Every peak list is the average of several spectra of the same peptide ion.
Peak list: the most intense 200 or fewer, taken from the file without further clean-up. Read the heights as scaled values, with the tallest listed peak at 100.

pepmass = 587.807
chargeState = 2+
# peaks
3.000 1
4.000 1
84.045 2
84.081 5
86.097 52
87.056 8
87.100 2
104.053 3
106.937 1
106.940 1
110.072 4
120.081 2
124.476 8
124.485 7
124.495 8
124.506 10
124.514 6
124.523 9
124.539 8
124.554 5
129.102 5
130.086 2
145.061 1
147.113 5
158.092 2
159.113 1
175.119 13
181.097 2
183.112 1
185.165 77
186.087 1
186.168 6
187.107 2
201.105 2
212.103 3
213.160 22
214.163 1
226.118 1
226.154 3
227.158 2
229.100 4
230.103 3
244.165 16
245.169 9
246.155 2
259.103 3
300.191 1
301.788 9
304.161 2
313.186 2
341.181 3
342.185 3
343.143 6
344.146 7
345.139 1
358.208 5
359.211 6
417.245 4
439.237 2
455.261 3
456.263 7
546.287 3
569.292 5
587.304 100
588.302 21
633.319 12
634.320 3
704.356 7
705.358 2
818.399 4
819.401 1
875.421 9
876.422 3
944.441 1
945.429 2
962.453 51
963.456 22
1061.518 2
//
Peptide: LVSGNASELER
Match probability: 99%
Elemental formula: C48H83N15O19 | Calculated mass: 1173.5990 Da | Cleavages seen: 10 of 10 | Protein: (S)-ureidoglycine aminohydrolase (allE, P75713) | Protein positions: 146-156 | Species: Escherichia coli | Order not fixed by the main ion series: none
Fragment assignments: 185.165 = a2; 86.097 = immonium L/I; 962.453 = y9; 213.160 = b2; 963.456 = y9 13C; 175.119 = y1; 633.319 = y5; 875.421 = y8; 87.056 = immonium N; 704.356 = y6; 186.168 = a2 13C; 417.245 = y3; 818.399 = y7; 876.422 = y8 13C; 259.103 = int SGN; 546.287 = y4; 634.320 = y5 13C; 945.429 = y9-NH3; 1061.518 = y10; 158.092 = y1-NH3; 705.358 = y6 13C; 187.107 = int VS; 84.045 = immonium E-H2O; 87.100 = immonium L/I 13C; 304.161 = y2; 944.441 = y9-H2O; 300.191 = b3; 145.061 = int SG; 214.163 = b2 13C; 186.087 = int NA; 159.113 = int VS-CO; 819.401 = y7 13C

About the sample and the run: The sample under study is from Escherichia coli. Spectra were acquired by HCD fragmentation.